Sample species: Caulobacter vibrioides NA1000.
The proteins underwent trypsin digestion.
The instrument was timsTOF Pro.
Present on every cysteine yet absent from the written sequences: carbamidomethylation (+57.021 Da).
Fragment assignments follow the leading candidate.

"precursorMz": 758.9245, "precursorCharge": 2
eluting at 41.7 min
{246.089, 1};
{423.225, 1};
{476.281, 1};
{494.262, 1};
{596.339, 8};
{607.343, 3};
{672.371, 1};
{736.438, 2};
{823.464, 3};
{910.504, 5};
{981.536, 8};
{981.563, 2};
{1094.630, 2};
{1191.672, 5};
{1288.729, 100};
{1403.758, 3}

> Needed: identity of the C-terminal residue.
Arginine (R).

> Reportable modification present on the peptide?
No modifications to list.

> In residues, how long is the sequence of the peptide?
It has 14 residues.

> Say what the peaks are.
476.281 [y4], 736.438 [y6 +FI], 823.464 [y7 +S], 910.504 [y8 +S], 981.536 [y9 +A], 1094.630 [y10 +L], 1191.672 [y11 +P], 596.339 [y11++], 1288.729 [y12 +P], 1403.758 [y13 +D], 423.225 [b4], 607.343 [b6 +LA]

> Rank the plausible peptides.
IDPPLASSFITTVR - 99%

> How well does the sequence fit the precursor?
The deviation from the calculated m/z of 758.9221 is +3.1 ppm.

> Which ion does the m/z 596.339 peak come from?
For m/z 596.339, the assignment is y11++: the last 11 residues (PLASSFITTVR), charge 2+.

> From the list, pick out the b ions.
b4 and b6.

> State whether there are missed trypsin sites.
No, none.